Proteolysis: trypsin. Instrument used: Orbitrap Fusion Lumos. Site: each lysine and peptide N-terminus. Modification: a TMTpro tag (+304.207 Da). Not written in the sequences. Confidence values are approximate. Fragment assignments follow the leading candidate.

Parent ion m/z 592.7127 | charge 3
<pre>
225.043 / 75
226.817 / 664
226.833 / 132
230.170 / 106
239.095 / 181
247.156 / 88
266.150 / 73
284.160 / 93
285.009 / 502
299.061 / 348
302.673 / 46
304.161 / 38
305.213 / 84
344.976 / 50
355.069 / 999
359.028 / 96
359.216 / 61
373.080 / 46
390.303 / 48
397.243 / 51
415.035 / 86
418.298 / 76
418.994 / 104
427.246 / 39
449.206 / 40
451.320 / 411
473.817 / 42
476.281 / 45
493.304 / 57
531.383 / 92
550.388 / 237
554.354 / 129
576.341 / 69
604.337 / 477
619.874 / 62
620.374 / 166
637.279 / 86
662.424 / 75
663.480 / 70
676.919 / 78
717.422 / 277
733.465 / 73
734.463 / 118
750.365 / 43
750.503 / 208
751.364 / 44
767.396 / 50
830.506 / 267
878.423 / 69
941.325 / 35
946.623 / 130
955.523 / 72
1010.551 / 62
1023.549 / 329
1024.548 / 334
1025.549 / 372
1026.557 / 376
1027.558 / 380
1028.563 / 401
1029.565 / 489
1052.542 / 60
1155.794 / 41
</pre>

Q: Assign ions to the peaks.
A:
451.320  y(1) +K
550.388  y(2) +V
663.480  y(3) +L
750.503  y(4) +S
946.623  y(6) +PV
473.817  y(6)(2+)
476.281  b(2) +GN
604.337  b(3) +Q
717.422  b(4) +L
830.506  b(5) +L
576.341  a(3)
266.150  internal PVS-H2O
284.160  internal PVS
397.243  internal LPVS
305.213  whole tag

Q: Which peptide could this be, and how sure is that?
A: GNQLLPVSLVK
Match confidence: near certain, 99%

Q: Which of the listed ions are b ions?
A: b2, b3, b4 and b5.

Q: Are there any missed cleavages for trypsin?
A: None present.